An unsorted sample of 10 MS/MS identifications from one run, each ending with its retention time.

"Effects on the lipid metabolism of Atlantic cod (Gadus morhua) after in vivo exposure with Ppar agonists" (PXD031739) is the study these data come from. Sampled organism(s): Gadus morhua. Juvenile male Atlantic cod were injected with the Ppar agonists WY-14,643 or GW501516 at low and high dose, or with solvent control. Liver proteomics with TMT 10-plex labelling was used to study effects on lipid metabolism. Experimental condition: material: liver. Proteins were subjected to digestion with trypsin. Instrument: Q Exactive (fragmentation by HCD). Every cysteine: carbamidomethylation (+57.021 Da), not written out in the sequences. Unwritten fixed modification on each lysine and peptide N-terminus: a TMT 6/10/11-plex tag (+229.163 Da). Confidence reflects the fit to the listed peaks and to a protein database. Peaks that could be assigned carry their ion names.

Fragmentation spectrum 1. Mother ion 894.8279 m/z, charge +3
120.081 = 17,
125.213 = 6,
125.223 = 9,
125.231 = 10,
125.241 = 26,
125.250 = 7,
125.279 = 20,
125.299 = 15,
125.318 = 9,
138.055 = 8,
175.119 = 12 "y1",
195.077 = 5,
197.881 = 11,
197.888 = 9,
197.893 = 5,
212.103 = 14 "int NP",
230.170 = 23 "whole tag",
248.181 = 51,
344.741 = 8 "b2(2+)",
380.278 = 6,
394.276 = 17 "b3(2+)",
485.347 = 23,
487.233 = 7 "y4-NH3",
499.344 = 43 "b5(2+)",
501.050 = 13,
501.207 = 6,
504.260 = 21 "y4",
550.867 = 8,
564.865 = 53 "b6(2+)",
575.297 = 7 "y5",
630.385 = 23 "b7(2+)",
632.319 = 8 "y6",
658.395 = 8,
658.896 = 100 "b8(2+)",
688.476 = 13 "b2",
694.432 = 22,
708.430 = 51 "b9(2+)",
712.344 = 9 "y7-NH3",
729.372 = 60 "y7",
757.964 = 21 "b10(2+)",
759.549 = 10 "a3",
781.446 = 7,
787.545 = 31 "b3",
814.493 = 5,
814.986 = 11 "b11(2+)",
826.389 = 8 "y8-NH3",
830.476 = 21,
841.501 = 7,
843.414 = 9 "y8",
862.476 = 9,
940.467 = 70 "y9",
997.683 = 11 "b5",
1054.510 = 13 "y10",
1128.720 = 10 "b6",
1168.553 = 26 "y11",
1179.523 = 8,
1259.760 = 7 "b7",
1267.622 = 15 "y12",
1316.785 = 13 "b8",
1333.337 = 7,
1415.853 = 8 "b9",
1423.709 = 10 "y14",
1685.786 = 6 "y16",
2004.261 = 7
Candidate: TKVPIMMGVVNNPNPGAPTMR (0.99)
Elution time: 61.7 minutes

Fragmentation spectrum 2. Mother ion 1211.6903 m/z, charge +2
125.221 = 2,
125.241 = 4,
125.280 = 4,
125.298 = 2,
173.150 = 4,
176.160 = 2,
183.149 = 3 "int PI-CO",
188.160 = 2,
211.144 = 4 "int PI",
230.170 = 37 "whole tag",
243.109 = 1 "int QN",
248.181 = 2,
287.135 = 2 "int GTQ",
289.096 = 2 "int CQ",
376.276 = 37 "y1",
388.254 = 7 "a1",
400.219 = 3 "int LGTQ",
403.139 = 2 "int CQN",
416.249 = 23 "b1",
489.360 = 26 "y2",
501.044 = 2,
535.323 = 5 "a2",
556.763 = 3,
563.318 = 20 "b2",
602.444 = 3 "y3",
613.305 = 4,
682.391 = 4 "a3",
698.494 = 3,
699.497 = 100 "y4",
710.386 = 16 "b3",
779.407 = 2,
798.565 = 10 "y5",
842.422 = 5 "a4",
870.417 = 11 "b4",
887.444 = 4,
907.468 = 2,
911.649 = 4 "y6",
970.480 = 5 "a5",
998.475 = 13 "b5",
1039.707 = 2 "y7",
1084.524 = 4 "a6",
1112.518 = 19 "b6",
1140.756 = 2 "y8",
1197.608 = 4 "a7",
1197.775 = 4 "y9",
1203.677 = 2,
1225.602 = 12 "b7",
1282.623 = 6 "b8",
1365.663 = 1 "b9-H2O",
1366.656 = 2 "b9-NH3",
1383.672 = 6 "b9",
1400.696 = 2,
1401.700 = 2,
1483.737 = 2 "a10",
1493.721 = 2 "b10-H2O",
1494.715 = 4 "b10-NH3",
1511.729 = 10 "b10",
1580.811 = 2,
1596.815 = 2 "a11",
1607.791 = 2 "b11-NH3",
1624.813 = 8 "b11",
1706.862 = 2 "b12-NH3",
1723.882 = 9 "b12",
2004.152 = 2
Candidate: WFFCQNLGTQLVPIIK (0.99)
Elution time: 88.0 minutes

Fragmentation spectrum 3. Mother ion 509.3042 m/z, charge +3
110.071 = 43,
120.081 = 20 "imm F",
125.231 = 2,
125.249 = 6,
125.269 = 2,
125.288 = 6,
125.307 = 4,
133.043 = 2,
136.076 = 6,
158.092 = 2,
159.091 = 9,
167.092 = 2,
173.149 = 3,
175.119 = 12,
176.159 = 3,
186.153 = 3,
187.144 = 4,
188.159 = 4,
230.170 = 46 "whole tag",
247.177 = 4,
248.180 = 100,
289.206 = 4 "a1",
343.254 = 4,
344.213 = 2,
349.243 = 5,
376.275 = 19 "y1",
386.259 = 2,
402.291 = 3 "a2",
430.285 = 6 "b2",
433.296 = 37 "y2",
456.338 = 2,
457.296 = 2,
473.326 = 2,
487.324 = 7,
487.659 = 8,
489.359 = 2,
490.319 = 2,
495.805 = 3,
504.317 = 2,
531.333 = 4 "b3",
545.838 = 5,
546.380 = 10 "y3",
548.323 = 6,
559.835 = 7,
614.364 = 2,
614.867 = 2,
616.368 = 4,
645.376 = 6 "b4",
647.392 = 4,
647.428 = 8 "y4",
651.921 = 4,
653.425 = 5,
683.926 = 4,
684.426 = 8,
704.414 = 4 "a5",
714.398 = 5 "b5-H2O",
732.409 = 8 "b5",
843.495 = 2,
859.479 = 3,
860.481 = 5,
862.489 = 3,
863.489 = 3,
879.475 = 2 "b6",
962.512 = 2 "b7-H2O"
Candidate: SITNSFTIGK (0.98)
Elution time: 41.5 minutes

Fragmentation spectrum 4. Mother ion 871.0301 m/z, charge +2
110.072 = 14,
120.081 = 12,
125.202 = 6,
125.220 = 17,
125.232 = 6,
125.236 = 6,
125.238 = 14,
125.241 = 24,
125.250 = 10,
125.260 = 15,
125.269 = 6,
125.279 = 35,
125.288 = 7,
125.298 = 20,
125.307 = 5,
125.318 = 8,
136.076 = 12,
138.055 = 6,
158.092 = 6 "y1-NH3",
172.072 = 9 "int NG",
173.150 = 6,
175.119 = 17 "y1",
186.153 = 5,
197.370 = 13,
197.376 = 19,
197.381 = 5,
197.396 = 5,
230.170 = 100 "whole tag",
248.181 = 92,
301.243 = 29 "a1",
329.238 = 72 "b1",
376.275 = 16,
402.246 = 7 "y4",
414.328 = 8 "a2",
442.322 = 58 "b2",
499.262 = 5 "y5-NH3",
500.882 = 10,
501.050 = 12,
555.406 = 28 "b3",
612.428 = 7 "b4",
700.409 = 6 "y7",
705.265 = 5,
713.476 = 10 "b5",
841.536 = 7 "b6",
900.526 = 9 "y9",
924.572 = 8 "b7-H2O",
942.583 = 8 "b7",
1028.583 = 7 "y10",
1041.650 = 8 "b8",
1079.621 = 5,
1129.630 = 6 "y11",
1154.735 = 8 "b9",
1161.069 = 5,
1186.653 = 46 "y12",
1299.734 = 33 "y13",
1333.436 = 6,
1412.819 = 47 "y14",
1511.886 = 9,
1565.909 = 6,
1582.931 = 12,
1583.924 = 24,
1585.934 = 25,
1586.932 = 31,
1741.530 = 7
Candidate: VIIGTQTVLANGGLR (0.99)
Elution time: 67.6 minutes

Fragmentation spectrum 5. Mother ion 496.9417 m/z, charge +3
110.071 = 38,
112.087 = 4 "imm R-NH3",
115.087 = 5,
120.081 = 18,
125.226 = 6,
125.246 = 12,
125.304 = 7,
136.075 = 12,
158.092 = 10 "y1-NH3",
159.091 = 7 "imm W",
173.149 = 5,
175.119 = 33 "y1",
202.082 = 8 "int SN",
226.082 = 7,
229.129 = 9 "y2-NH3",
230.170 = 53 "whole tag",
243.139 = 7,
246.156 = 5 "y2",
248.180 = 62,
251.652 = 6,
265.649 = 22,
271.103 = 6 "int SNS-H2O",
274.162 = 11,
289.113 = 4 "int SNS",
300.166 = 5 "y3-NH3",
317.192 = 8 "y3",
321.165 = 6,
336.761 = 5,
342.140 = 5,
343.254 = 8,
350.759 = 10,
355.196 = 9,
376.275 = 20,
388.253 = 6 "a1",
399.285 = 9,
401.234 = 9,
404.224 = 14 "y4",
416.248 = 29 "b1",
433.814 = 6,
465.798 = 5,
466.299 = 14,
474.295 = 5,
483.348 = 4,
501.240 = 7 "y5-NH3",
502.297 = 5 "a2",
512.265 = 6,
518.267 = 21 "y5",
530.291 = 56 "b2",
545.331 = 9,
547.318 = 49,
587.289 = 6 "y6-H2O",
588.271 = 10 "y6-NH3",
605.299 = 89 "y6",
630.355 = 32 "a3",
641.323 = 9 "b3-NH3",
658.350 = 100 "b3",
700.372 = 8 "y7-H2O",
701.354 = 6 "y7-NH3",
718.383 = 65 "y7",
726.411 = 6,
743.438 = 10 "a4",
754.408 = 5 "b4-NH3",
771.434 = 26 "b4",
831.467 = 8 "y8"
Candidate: WNQLLSNSAAR (0.99)
Elution time: 59.5 minutes

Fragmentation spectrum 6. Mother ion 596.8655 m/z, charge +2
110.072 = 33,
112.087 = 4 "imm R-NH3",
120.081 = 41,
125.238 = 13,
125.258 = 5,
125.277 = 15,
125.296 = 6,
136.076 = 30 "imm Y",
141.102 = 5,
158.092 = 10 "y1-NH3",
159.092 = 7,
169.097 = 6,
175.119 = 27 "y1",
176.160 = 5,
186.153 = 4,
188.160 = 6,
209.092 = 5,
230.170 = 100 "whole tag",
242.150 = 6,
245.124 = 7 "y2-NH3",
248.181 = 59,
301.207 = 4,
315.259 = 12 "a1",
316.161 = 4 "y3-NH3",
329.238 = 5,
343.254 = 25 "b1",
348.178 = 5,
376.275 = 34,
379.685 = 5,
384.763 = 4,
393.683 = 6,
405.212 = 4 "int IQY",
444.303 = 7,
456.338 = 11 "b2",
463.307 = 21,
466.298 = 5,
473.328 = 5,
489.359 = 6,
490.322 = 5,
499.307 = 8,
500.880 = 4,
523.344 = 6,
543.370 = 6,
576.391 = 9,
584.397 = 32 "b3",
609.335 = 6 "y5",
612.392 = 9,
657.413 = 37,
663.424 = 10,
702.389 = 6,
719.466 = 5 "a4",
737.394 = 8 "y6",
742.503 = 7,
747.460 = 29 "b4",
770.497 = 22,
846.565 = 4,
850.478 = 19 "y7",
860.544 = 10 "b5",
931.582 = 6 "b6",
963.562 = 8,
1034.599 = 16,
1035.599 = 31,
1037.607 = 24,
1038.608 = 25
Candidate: LIQYLASR (0.99)
Elution time: 66.3 minutes

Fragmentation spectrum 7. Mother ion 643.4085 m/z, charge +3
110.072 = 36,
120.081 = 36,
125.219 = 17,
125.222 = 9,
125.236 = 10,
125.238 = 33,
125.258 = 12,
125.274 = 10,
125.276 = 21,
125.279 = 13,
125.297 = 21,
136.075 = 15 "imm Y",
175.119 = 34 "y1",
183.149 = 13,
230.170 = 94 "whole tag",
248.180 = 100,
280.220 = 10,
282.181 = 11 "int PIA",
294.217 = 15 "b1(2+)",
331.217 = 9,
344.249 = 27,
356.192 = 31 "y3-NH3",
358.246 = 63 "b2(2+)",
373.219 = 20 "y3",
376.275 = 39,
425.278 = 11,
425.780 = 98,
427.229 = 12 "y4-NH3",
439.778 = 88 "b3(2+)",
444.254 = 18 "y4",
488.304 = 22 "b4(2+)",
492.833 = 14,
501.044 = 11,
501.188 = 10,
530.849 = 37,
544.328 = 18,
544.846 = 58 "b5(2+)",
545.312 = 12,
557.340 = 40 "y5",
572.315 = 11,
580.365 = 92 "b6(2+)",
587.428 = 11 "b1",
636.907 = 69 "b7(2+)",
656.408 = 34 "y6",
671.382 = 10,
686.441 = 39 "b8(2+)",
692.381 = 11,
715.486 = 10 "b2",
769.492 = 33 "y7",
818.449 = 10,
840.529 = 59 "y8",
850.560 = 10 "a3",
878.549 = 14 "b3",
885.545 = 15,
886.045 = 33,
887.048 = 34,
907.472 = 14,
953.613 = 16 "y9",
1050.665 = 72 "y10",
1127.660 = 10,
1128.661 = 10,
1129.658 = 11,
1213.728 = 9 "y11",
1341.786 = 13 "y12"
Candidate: KQYPIALVLAPTR (0.99)
Elution time: 64.1 minutes

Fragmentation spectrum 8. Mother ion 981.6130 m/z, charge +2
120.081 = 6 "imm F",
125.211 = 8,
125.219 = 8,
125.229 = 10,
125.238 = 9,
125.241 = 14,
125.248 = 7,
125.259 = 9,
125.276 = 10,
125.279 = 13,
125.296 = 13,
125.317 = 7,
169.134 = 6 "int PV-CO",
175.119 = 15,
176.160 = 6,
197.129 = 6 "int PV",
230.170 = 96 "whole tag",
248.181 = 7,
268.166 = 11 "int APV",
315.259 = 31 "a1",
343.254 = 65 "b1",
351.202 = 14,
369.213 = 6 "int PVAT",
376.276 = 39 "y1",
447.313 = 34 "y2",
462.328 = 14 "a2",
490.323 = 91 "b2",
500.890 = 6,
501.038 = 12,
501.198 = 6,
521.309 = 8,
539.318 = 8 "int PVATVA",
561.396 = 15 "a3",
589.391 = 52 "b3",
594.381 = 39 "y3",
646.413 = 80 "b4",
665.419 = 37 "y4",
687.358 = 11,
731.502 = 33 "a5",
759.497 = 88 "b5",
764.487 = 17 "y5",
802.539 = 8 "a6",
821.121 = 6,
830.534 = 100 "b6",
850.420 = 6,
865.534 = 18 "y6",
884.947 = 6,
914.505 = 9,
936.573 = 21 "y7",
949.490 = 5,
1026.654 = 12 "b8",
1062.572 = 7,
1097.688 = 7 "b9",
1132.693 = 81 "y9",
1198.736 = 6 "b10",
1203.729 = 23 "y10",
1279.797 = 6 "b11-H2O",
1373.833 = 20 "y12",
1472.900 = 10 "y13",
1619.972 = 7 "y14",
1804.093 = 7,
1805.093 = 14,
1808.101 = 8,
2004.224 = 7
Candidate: LFVGLAPVATVAFAK (0.99)
Elution time: 86.2 minutes

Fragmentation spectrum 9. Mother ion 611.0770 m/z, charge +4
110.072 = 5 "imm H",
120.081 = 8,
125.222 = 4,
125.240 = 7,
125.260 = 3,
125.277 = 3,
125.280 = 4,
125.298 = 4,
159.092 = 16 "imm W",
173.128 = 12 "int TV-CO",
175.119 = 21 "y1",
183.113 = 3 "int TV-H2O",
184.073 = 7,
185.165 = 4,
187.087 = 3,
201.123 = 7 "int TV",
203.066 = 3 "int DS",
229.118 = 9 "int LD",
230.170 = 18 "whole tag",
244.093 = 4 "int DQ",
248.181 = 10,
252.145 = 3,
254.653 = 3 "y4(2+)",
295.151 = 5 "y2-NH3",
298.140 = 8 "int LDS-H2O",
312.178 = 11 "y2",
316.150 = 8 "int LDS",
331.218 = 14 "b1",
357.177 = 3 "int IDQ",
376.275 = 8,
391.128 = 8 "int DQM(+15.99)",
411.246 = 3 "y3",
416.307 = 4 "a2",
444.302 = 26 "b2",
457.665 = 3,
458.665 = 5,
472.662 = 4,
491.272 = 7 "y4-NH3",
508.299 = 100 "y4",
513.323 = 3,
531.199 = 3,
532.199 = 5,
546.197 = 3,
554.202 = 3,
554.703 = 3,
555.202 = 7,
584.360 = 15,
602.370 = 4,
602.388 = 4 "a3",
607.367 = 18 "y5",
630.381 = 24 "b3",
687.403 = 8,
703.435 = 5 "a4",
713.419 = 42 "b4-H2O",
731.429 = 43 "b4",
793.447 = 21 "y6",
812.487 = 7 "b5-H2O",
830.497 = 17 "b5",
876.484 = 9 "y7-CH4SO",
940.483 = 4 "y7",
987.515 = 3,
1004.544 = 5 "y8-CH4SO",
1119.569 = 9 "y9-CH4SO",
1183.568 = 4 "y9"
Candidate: TLWTVLDSIDQM(+15.99)WVPVHR (0.99)
Elution time: 88.5 minutes

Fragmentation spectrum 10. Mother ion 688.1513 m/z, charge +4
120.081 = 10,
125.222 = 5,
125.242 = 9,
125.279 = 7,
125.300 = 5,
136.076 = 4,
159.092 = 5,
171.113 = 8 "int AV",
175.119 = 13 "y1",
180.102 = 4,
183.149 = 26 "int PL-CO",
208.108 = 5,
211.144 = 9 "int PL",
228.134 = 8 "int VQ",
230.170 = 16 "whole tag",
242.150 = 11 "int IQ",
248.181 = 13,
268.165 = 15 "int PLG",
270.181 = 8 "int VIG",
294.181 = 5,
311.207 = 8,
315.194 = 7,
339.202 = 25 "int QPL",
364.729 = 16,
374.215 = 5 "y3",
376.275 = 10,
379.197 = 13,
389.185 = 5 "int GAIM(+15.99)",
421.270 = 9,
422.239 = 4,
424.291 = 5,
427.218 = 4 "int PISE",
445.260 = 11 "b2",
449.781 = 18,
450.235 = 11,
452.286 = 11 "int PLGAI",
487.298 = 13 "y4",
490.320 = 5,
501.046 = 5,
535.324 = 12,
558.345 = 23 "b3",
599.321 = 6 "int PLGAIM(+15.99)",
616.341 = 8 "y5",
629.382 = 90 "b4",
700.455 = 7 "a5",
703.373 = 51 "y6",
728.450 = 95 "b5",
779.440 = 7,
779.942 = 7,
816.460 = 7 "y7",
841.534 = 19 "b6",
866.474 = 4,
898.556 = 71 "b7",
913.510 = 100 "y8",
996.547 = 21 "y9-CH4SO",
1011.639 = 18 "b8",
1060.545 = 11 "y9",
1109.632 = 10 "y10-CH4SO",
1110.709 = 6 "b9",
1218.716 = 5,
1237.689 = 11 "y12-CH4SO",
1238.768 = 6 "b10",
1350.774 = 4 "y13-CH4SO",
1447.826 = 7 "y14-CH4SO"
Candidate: NTLAVIGLVQPLGAIM(+15.99)PISEIQAR (0.99)
Elution time: 86.3 minutes